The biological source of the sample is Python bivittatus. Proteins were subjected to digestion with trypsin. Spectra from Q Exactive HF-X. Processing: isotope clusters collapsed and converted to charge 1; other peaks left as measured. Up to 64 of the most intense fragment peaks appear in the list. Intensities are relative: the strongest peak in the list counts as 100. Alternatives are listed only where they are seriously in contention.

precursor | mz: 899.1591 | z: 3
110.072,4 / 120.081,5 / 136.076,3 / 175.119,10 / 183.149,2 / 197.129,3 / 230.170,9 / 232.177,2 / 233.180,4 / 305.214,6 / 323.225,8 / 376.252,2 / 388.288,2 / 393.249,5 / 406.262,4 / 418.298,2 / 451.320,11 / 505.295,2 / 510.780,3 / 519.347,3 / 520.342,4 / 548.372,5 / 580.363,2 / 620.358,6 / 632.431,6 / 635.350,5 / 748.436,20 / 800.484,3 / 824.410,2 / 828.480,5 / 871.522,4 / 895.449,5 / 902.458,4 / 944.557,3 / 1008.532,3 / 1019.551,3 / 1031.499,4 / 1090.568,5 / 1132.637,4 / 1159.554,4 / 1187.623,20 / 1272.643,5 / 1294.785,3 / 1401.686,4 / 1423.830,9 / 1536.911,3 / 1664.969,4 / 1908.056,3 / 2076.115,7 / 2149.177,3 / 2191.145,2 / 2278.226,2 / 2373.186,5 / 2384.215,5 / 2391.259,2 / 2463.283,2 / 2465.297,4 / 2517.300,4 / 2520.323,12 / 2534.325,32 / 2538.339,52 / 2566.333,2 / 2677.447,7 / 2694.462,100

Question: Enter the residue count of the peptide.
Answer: The peptide is 17 residues long.

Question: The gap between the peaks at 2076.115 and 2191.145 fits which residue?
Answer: Gap 115.030: aspartate (D), residue mass 115.027.

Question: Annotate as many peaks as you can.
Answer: y1 = 175.119; y7 = 902.458; y8 = 1031.499; y9 = 1159.554; y10 = 1272.643; y11 = 1401.686; y14 = 2076.115; y15 = 2191.145; b1 = 406.262; b3 = 620.358; b6 = 1294.785; b7 = 1423.830; b8 = 1536.911; b9 = 1664.969; b11 = 1908.056; whole tag = 305.214

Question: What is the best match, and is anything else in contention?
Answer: (tmtpro)-TVDELK(tmtpro)ELQENLEEIER [99%]